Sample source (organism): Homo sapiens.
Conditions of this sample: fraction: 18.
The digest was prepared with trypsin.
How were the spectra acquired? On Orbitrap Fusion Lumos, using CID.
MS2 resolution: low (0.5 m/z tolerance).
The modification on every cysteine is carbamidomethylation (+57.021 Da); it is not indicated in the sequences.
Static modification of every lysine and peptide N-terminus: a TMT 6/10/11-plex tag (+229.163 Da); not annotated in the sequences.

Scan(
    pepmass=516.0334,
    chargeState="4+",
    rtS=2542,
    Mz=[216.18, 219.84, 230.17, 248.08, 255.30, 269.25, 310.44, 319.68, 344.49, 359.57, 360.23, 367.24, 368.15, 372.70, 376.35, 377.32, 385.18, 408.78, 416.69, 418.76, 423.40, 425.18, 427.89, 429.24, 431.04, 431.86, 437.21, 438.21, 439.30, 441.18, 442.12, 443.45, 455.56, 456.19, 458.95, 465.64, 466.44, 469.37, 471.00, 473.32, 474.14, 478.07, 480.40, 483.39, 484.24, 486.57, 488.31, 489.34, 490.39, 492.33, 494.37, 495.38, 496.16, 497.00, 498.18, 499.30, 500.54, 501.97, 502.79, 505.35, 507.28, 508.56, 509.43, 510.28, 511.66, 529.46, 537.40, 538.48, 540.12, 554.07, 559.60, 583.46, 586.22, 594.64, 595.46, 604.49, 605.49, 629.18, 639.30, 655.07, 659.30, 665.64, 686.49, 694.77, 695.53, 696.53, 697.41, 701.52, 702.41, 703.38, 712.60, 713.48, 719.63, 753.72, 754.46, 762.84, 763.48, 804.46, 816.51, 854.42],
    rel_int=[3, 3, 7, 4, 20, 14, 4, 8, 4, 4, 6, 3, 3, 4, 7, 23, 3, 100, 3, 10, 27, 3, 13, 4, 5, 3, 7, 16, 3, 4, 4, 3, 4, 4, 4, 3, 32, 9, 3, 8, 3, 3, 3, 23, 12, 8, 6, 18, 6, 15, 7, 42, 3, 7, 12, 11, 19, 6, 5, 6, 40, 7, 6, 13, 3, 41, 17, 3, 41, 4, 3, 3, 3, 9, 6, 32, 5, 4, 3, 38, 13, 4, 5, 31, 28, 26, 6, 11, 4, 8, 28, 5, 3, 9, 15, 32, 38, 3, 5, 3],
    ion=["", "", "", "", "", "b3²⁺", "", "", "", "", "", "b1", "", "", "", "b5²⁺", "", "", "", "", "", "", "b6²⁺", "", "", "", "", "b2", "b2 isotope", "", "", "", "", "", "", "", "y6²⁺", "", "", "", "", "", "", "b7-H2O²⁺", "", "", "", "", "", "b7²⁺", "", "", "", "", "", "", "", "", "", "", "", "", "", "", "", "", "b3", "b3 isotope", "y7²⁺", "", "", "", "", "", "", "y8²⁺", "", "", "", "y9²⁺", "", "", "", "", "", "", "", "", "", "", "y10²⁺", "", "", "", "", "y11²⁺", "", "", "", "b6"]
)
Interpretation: HAVTDTEFVNEGKR 99%
Mods: only the fixed ones
Elemental formula: C84[13C]8H147N23[15N]2O28
Monoisotopic mass: 2060.1056 Da
Protein: Very large A-kinase anchor protein (CRYBG3, Q68DQ2)
Protein positions: 499-512
Taxon: Homo sapiens
Order not shown by the fragments: V9-R14